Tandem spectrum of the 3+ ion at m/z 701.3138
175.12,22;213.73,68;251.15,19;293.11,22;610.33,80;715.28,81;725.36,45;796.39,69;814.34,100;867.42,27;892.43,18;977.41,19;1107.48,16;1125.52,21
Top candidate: HYNNGEVYEEAADGSYRK, probability 90%
Theoretical neutral mass: 2100.9137 Da | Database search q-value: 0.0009 | Protein: Uncharacterized protein (DPMN_031324, A0A9D4RH80) | Residues: 1220-1237 | Protein's organism: Dreissena polymorpha | Precursor neutral mass: 2100.920 Da | Order not fixed by the main ion series: H1-E6, G14-K18
Assigned peaks:
814.34	b7
715.28	b6
610.33	y5
796.39	y7
725.36	y6
867.42	y8
293.11	int YE
1125.52	y10
977.41	b8

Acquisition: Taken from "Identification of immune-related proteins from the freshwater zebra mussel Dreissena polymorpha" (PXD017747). Species of origin: Dreissena polymorpha. The digest was prepared with trypsin. What were the spectra measured on? Q Exactive HF.